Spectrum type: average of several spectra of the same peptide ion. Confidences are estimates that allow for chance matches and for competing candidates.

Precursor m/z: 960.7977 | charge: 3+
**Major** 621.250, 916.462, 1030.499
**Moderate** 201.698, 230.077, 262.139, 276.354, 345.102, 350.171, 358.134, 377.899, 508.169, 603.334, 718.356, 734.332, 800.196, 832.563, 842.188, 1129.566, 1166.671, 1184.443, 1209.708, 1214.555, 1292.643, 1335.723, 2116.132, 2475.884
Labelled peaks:
y2: 262.139
y5: 603.334
y6: 718.356
y8: 916.462
y9: 1030.499
y10: 1129.566
y11: 1292.643
b2: 230.077
b3: 345.102
b4: 508.169
b5: 621.250
b6: 734.332
internal NN[Deamidated]Q: 358.134
Hits:
  NDDYLILDAVNN[Deamidated]QVYVNPTN[Deamidated]EVIDK (tentative, 50%)
  NDDYLILDAVN[Deamidated]NQVYVNPTN[Deamidated]EVIDK (tentative, 50%)
Positional isomers that this scan does not fully resolve.
From protein: Phosphoenolpyruvate-protein phosphotransferase (ptsI, P08839)
Residues: 214-238

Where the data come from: The specimen is from Escherichia coli. Peptide fragmentation: HCD.